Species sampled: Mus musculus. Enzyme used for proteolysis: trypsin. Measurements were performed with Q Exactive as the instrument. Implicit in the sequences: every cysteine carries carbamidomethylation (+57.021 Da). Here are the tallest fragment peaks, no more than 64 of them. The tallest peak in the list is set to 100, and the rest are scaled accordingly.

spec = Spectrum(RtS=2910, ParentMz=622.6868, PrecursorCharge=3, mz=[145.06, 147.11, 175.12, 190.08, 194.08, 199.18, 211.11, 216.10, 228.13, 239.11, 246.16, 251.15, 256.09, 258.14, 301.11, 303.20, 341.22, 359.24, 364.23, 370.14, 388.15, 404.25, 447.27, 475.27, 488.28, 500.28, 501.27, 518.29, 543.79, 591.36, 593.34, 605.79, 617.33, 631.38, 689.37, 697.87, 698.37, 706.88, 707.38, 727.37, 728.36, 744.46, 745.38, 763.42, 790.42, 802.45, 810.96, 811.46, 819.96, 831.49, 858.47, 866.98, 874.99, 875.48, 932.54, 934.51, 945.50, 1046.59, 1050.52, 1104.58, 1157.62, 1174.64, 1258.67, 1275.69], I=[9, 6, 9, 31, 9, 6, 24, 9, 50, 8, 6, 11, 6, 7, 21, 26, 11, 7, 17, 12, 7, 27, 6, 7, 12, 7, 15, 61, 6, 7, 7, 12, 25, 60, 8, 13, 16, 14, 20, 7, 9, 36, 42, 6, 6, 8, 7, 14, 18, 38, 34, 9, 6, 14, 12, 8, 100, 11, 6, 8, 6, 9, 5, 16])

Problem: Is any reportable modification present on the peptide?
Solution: Yep: formylation on K15.

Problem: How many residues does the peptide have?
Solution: The peptide has 16 residues.

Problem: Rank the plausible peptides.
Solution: VQLLHTQNTSLINTK(fo)K (probable)

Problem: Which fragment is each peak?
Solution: y1 (147.11), y2 (303.20), y3 (404.25), y4 (518.29), y5 (631.38), y6 (744.46), y7 (831.49), y8 (932.54), y9 (1046.59), y10 (1174.64), y11 (1275.69), y12²⁺ (706.88), y13²⁺ (763.42), y14²⁺ (819.96), b2 (228.13), b3 (341.22), b5 (591.36), b8 (934.51), y4-H2O (500.28), y4-NH3 (501.27), y10-NH3 (1157.62), y11-NH3 (1258.67), y12-H2O²⁺ (697.87), y14-H2O²⁺ (810.96), y14-NH3²⁺ (811.46), y15-H2O²⁺ (874.99), y15-NH3²⁺ (875.48), b2-NH3 (211.11), b7-H2O (802.45), b10-H2O (1104.58), internal NT (216.10), internal HT (239.11), internal LH (251.15), internal TK(fo) (258.14), internal LLH (364.23), y12-H2O²⁺+i (698.37), y12²⁺+i (707.38)

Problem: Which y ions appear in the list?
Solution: y1, y2, y3, y4, y5, y6, y7, y8, y9, y10, y11, y12, y13 and y14.